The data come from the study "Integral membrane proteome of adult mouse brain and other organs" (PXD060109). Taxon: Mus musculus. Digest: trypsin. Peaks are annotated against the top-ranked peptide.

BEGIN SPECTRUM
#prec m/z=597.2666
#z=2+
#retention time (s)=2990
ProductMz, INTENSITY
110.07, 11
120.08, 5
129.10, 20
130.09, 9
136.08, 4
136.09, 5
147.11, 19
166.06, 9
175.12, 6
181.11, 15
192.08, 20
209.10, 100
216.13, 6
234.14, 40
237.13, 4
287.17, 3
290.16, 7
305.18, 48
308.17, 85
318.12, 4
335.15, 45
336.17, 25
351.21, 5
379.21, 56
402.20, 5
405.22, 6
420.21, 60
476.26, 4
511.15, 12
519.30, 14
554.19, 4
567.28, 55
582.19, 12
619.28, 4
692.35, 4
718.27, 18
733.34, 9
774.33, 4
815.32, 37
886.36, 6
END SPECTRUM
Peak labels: 110.07 Imm-H; 120.08 Imm-F; 129.10 y1-H2O; 130.09 y1-NH3; 147.11 y1; 181.11 a2; 209.10 b2; 216.13 y2-H2O; 234.14 y2; 237.13 internal HV; 287.17 y3-H2O; 290.16 b3-H2O; 305.18 y3; 308.17 b3; 351.21 a4; 379.21 b4; 402.20 y4-H2O; 405.22 internal HVAP; 420.21 y4; 476.26 b5; 511.15 internal PC(+47.98)FD; 567.28 y5; 582.19 internal PC(+47.98)FDA; 718.27 y6; 815.32 y7; 886.36 y8
First choice: AHVAPC(+47.98)FDASK (0.90)
Precursor mass error: +0.3 ppm
Intensity explained: 81%
Backbone bonds with an ion: 9 of 10
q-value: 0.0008
Residues whose order the peaks leave open: A1-H2